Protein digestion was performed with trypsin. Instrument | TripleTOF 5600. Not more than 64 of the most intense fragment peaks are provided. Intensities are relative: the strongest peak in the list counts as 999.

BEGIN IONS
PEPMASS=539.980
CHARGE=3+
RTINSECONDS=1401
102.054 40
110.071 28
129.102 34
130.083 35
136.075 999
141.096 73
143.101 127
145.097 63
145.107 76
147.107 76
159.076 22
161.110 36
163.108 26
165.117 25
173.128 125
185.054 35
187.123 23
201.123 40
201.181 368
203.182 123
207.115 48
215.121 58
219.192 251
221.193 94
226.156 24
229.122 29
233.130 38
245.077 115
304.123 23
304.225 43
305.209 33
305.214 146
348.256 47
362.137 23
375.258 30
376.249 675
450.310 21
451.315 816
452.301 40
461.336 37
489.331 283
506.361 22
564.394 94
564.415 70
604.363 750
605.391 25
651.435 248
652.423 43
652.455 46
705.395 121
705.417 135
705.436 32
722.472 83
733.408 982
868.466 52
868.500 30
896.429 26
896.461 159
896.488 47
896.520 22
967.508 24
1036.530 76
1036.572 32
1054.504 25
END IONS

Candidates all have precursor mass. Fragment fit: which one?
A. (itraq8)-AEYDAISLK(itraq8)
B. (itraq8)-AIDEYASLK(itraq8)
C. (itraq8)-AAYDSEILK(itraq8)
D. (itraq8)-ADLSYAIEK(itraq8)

B

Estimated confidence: very strong, 99%
Identified fragments: 136.075 immonium Y, 733.408 b4, 451.315 y1, 604.363 b3, 376.249 b1, 489.331 b2, 651.435 y3, 896.461 b5, 305.214 tag ion, 173.128 int. SL-CO, 245.077 int. DE, 564.394 y2, 722.472 y4, 1036.530 b7-H2O, 868.466 a5, 348.256 a1, 201.123 int. SL, 102.054 immonium E, 461.336 a2, 705.436 y4-NH3, 868.500 y5-NH3, 967.508 b6, 159.076 int. AS